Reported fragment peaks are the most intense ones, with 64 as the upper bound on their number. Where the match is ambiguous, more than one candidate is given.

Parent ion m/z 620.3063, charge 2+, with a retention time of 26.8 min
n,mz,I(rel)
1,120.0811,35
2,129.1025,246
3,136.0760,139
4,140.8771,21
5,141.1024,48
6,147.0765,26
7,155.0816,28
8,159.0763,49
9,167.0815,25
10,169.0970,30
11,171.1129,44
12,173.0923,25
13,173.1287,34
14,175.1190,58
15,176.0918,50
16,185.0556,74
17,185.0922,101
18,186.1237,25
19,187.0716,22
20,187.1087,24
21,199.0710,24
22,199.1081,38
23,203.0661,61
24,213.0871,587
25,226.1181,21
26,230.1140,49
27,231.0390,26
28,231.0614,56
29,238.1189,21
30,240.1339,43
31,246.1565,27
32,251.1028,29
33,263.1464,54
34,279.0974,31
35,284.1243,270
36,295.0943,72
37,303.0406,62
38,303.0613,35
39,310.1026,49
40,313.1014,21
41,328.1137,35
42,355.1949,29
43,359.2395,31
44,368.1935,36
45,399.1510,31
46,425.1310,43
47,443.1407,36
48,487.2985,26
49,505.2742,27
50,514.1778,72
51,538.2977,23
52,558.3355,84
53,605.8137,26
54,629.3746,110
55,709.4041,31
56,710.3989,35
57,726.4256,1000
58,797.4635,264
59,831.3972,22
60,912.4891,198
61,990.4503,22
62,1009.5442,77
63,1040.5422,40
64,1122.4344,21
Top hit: DDPDAPAAQLAR (99%)
PTMs: none; Molecular formula: C51H82N16O20; Intensity explained: 70%; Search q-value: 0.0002; Neutral mass: 1238.598 Da; Cleavage: one end was not made by the enzyme; Residues whose order the peaks leave open: none
Peak assignments: 141.1024 is int. AP-CO | 159.0763 is int. DA-CO | 169.0970 is int. AP | 175.1190 is y(1) | 185.0922 is int. DP-CO | 187.0716 is int. DA | 203.0661 is a(2) | 213.0871 is int. DP | 231.0614 is b(2) | 240.1339 is int. APA | 246.1565 is y(2) | 284.1243 is int. PDA | 310.1026 is b(3)-H2O | 328.1137 is b(3) | 359.2395 is y(3) | 368.1935 is int. PAAQ | 399.1510 is int. DPDA | 425.1310 is b(4)-H2O | 443.1407 is b(4) | 487.2985 is y(4) | 505.2742 is y(10)++ | 514.1778 is b(5) | 558.3355 is y(5) | 629.3746 is y(6) | 709.4041 is y(7)-NH3 | 726.4256 is y(7) | 797.4635 is y(8) | 912.4891 is y(9) | 1009.5442 is y(10)

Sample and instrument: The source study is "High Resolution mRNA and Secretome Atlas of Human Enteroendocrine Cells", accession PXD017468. Source species: Homo sapiens. Proteolytic enzyme: trypsin. Fragmentation: HCD; instrument: Q Exactive HF.